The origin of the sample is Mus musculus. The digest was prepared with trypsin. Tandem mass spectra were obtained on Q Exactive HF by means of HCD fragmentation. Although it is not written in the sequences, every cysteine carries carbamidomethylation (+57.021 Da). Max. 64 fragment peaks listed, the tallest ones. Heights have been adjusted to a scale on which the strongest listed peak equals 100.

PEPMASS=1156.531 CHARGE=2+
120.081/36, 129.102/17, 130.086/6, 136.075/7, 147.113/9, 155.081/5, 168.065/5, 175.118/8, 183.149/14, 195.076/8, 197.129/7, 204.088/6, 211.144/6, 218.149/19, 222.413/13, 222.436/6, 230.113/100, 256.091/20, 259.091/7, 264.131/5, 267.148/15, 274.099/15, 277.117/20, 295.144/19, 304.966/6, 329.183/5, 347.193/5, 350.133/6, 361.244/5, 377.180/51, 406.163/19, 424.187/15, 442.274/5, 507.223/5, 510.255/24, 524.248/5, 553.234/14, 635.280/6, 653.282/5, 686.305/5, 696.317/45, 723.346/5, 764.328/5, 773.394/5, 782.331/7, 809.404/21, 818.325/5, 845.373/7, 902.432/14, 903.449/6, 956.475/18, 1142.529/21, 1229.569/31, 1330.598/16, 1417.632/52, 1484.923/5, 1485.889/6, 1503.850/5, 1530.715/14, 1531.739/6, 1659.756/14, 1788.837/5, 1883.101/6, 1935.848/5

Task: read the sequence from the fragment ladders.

Taking the precursor at m/z 1156.531 with its charge of 2+, we get a neutral mass of 2311.047 Da.

In the y series, reading runs from the C-terminus and begins at water plus a proton (19.018):
y1 147.113: +128.095 = K
y2 218.149: +71.036 = A
y3 347.193: +129.044 = E
y4 510.255: +163.062 = Y
y(n) 696.317: +186.062 = a gap that may be W, or A + D, or E + G (this step gives no order)
y(n) 809.404: +113.087 = L/I
y(n) 956.475: +147.071 = F
y(n) 1142.529: +186.054 = a gap that may be A + D, or E + G (this step gives no order)
y(n) 1229.569: +87.040 = S
y(n) 1330.598: +101.029 = T
y(n) 1417.632: +87.034 = S
y(n) 1530.715: +113.083 = L/I
y(n) 1659.756: +129.041 = E
y(n) 1935.848: +276.092 = a gap that may be E + F, or E + M(+15.99) (this step gives no order)
MH+ exceeds the last y ion by 376.21, corresponding to an unread stretch

b series | from N-terminus | start H+ (1.007):
b2 230.113: +229.106 = a gap that may be Q + T (this step gives no order)
b3 377.180: +147.067 = F
b4 524.248: +147.068 = F
b5 653.282: +129.034 = E
b6 782.331: +129.049 = E

Reading, N- to C-terminus: [gap 229.106]FFEELSTS[gap 186.054]FL[gap 186.062]YEAK (unresolved stretches are given as masses). L stands for leucine or isoleucine, which have the same mass.

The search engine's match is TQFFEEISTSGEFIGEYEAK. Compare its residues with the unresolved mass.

- TQ: calculated 229.106, observed 229.106
- GE: calculated 186.064, observed 186.054
- GE: calculated 186.064, observed 186.062
Total: 2311.053 Da calculated, 2311.047 Da from the precursor.

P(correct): 99%
Peak labels: 120.081 is imm. F, 129.102 is y1-H2O, 130.086 is y1-NH3, 136.075 is imm. Y, 147.113 is y1, 218.149 is y2, 230.113 is b2, 256.091 is internal SGE-H2O, 259.091 is internal EE, 267.148 is internal FF-CO, 274.099 is internal SGE, 277.117 is internal FE, 295.144 is internal FF, 329.183 is y3-H2O, 347.193 is y3, 350.133 is internal GEY, 377.180 is b3, 424.187 is internal FFE, 507.223 is b4-NH3, 510.255 is y4, 524.248 is b4, 635.280 is b5-H2O, 653.282 is b5, 696.317 is y6, 764.328 is b6-H2O, 782.331 is b6, 809.404 is y7, 956.475 is y8, 1142.529 is y10, 1229.569 is y11, 1330.598 is y12, 1417.632 is y13, 1530.715 is y14, 1659.756 is y15, 1788.837 is y16, 1935.848 is y17